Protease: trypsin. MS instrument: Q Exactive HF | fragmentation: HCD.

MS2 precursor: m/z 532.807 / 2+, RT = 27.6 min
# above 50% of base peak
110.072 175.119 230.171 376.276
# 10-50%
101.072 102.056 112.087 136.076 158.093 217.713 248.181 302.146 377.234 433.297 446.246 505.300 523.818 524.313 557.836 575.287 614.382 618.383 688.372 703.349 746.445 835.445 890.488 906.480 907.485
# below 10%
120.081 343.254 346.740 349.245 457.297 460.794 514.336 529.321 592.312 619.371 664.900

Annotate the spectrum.
175.119: y1 | 688.372: y7 | 377.234: b1 | 505.300: b3 | 618.383: b4 | 746.445: b5 | 890.488: b7 | 158.093: y1-NH3 | 302.146: y3-NH3 | 349.245: a1 | 101.072: imm Q | 112.087: imm R-NH3 | 120.081: imm F | 230.171: intact tag

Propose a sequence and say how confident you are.
(tmt)-FGALQGSR, 99%

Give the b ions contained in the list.
b1, b3, b4, b5 and b7.

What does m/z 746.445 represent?
The ion b5 accounts for m/z 746.445: the first 5 residues (FGALQ), charge 1+.